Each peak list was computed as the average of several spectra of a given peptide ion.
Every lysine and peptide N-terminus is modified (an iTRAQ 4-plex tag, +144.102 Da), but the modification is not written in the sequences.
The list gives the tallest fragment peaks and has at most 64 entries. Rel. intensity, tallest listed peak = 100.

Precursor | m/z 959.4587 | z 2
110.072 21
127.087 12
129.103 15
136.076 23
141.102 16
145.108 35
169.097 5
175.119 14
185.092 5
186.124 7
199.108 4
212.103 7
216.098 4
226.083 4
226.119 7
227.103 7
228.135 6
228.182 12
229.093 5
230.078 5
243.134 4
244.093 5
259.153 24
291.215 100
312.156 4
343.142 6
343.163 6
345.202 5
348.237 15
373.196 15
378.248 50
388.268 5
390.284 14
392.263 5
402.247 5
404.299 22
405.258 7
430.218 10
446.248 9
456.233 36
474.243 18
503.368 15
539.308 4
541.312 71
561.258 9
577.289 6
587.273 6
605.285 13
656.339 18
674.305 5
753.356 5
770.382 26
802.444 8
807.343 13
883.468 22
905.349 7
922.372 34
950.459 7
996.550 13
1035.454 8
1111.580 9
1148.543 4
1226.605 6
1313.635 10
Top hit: NNTMSDDILNDYSK 99%
Elemental formula: C74[13C]6H128N20[15N]2O30S
Monoisotopic mass: 1916.9029 Da
Matched intensity: 69%
Cleavages seen: 13 of 13
Residues whose order the peaks leave open: none
Peaks accounted for: 291.22 = y1+, 378.25 = y2+, 541.31 = y3+, 656.34 = y4+, 770.38 = y5+, 883.47 = y6+, 996.55 = y7+, 1111.58 = y8+, 1226.61 = y9+, 1313.64 = y10+, 259.15 = b1+, 373.20 = b2+, 474.24 = b3+, 605.29 = b4+, 807.34 = b6+, 922.37 = b7+, 1035.45 = b8+, 1148.54 = b9+, 753.36 = y5-NH3+, 456.23 = b3-H2O+, 587.27 = b4-H2O+, 674.31 = b5-H2O+, 905.35 = b7-NH3+, 345.20 = a2+, 446.25 = a3+, 577.29 = a4+, 950.46 = prec-H2O++, 216.10 = internal-NT, 228.14 = internal-LN, 230.08 = internal-ND, 343.16 = internal-LND, 136.08 = Y immonium, 145.11 = whole tag

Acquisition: The sample derives from Plasmodium falciparum. Fragmentation | HCD.